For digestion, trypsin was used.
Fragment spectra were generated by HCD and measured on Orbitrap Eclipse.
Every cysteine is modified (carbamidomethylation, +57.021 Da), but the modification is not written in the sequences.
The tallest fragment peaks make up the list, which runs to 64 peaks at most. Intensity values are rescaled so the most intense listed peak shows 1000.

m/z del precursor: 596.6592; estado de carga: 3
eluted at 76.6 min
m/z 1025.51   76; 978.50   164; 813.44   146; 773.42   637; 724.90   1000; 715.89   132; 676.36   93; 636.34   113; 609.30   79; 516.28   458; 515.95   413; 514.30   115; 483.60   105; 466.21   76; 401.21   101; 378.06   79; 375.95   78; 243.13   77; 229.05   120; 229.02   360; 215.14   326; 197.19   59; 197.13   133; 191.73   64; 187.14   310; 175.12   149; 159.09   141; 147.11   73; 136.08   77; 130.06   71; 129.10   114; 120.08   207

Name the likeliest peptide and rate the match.
  ELPPGRLPN[+0.9840]GLELPER (confidence 0.95)

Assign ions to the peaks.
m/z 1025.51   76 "y9"; 978.50   164 "none"; 813.44   146 "y7"; 773.42   637 "y14(2+)"; 724.90   1000 "y13(2+)"; 715.89   132 "y13-18(2+)"; 676.36   93 "y12(2+)"; 636.34   113 "int. PGRLPN[+0.9840]"; 609.30   79 "none"; 516.28   458 "y14(3+) iso1"; 515.95   413 "y14(3+)"; 514.30   115 "y4"; 483.60   105 "none"; 466.21   76 "none"; 401.21   101 "y3"; 378.06   79 "none"; 375.95   78 "none"; 243.13   77 "b2"; 229.05   120 "none"; 229.02   360 "none"; 215.14   326 "a2"; 197.19   59 "none"; 197.13   133 "none"; 191.73   64 "none"; 187.14   310 "none"; 175.12   149 "y1"; 159.09   141 "none"; 147.11   73 "none"; 136.08   77 "none"; 130.06   71 "none"; 129.10   114 "none"; 120.08   207 "none"